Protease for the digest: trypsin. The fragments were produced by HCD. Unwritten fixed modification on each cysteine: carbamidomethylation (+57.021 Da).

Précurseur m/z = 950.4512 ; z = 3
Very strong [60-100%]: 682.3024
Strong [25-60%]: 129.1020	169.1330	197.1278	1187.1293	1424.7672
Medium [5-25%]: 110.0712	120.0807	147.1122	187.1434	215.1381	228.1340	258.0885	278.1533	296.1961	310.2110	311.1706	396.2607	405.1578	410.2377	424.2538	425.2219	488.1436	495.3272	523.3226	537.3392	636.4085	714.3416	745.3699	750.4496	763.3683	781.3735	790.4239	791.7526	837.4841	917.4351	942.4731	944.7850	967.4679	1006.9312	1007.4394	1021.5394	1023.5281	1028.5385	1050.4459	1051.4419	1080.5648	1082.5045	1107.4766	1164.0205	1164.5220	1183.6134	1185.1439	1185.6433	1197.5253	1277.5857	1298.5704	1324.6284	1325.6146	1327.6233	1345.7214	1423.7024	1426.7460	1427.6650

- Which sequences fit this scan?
  VPVNLLNSPDCDVKTDDSVVPCFMK 99%

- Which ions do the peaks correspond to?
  [(682.3024, "y(5)"), (197.1278, "b(2)"), (129.1020, "y(1)-H2O"), (169.1330, "a(2)"), (1164.5220, "y(20)^2 M+1"), (311.1706, "PVN internal"), (424.2538, "PVNL internal"), (1107.4766, "y(19)^2"), (1298.5704, "y(11)"), (495.3272, "a(5)"), (523.3226, "b(5)"), (1164.0205, "y(20)^2"), (1007.4394, "y(17)^2 M+1"), (410.2377, "b(4)"), (781.3735, "y(6)"), (405.1578, "PCF internal"), (1277.5857, "y(22)^2"), (967.4679, "y(8)"), (1050.4459, "y(18)^2"), (296.1961, "b(3)"), (537.3392, "PVNLL internal"), (636.4085, "b(6)"), (1006.9312, "y(17)^2"), (258.0885, "PC internal"), (120.0807, "Imm-F"), (917.4351, "y(24)^3"), (1324.6284, "b(12)"), (1423.7024, "b(13)"), (944.7850, "precursor-NH3^3"), (425.2219, "y(3)"), (147.1122, "y(1)"), (763.3683, "y(13)^2"), (488.1436, "PDCD internal"), (278.1533, "y(2)"), (750.4496, "b(7)"), (1197.5253, "y(10)"), (228.1340, "NL internal"), (837.4841, "b(8)"), (1082.5045, "y(9)")]